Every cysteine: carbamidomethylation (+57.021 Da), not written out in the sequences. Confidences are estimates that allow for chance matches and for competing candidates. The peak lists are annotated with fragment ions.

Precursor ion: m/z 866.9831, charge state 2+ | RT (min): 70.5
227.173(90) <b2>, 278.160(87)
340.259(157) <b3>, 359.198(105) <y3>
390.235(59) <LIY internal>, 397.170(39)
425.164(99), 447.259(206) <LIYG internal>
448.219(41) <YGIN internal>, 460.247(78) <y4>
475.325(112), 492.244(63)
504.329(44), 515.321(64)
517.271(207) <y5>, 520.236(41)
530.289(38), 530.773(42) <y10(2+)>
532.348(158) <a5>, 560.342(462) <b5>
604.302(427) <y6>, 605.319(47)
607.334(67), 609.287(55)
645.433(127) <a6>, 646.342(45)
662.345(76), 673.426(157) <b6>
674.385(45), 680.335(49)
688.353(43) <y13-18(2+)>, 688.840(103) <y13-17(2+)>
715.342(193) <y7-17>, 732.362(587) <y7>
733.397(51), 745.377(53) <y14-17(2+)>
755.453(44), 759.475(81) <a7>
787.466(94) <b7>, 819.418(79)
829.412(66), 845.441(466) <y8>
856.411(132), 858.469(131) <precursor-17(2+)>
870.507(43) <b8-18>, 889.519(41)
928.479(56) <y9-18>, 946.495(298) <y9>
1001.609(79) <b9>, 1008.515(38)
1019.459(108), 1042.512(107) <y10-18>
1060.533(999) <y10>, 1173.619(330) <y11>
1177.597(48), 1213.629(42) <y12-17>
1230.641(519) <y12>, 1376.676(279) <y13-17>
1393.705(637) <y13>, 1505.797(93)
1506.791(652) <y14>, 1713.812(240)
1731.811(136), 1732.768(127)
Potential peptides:
* LLIYGINTLQSGTPSR: almost certain, 99%
Modifications: none | Elemental formula: C77H129N21O24 | Calculated monoisotopic mass: 1731.9519 Da | Bonds covered: 12 of 15 | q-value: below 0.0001 | Protein match: Ig-like domain-containing protein (A0A8C1J5M0)

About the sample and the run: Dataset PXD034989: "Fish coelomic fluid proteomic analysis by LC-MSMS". The digesting enzyme was trypsin. Note that the instrument was timsTOF Pro.